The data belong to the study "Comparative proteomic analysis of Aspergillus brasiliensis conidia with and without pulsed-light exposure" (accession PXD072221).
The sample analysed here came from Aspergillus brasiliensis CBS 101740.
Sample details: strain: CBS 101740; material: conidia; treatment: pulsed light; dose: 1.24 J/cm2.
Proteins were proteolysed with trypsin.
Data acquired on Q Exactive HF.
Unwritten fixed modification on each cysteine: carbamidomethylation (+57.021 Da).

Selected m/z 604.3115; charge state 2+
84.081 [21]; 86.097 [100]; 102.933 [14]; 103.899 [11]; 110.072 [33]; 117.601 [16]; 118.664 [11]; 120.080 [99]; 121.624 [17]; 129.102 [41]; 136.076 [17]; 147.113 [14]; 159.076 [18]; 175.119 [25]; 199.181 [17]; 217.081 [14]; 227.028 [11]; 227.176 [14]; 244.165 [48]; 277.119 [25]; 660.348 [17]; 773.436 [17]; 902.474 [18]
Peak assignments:
* 147.113 = y1
* 244.165 = y2
* 660.348 = y6
* 773.436 = y7
* 902.474 = y8
* 159.076 = b2
* 129.102 = y1-H2O
* 199.181 = int. LI-CO
* 227.176 = int. LI
* 277.119 = int. FE
* 84.081 = imm. K-NH3
* 86.097 = imm. L/I
* 120.080 = imm. F
Best hit: SAFELITSDPK (confidence 99%)
Explained intensity: 73%; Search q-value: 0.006; Protein: Succinate--CoA ligase [ADP-forming] subunit beta, mitochondrial (ASPBRDRAFT_165149, A0A1L9UZ11); Position in protein: 339-349; Measured neutral mass: 1206.608 Da